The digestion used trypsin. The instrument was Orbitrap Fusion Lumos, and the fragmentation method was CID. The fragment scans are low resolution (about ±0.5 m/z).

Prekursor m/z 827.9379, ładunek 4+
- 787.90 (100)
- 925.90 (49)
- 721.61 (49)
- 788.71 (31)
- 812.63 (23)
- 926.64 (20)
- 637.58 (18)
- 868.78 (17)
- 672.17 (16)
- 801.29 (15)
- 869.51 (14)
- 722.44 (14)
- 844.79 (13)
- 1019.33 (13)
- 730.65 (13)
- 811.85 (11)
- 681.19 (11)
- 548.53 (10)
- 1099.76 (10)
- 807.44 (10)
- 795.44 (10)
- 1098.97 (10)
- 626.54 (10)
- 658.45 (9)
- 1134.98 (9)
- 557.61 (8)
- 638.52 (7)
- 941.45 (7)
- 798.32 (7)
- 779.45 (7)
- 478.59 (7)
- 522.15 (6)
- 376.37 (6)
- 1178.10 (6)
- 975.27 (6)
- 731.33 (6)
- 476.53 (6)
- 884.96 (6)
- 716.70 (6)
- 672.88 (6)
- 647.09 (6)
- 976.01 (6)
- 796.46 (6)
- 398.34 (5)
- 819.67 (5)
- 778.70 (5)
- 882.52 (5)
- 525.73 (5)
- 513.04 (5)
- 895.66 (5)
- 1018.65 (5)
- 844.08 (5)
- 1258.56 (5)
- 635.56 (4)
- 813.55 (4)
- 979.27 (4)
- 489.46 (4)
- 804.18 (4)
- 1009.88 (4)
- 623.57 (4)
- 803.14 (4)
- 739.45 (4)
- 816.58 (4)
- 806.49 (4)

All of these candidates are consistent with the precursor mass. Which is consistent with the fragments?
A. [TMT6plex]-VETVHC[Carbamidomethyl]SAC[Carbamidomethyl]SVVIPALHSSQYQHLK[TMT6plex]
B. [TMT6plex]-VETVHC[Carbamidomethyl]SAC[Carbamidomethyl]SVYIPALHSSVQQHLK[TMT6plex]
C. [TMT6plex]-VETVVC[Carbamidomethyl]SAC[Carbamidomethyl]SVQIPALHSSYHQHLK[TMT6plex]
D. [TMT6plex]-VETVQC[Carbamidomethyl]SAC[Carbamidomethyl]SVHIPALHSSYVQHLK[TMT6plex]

(B)

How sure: firm
Ion assignments: y1 = 376.37 | b5^2+ = 398.34 | y2 = 489.46 | y3 = 626.54 | b9^2+ = 637.58 | b4 = 658.45 | b10^2+ = 681.19 | b11-18^2+ = 721.61 | b11^2+ = 730.65 | y12^2+ = 787.90 | b5 = 795.44 | b5 M+1 = 796.46 | b12^2+ = 811.85 | y13^2+ = 844.08 | b13^2+ = 868.78 | y5 = 882.52 | y14^2+ = 925.90 | y15^2+ = 975.27 | y16^2+ = 1018.65 | y17^2+ = 1098.97